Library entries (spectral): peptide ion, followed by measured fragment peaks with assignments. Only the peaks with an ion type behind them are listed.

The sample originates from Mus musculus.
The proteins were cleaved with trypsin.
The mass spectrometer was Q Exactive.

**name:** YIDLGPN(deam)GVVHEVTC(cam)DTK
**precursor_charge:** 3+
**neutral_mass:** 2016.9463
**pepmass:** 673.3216
n	m/z	Rel. Int.	Ion
1	147.113	26.2	y1
2	173.128	17.0	int VT-CO
3	201.123	23.3	int VT
4	229.117	11.5	int ID
5	248.160	47.2	y2
6	249.159	100.0	a2
7	270.109	6.9	int GPN(deam)
8	277.154	20.1	b2
9	363.188	7.9	y3
10	392.181	37.9	b3
11	523.227	7.4	y4
12	622.802	15.7	y11²⁺
13	624.262	16.7	y5
14	680.307	9.3	y12²⁺
15	723.338	14.0	y6
16	728.841	23.2	y13²⁺
17	757.350	23.4	y14²⁺
18	852.372	17.4	y7
19	871.411	8.6	y16²⁺
20	989.439	24.4	y8
21	1088.504	16.3	y9
22	1244.614	7.5	y11
23	1359.609	9.1	y12
$$$$
Estimated confidence: confident, 99%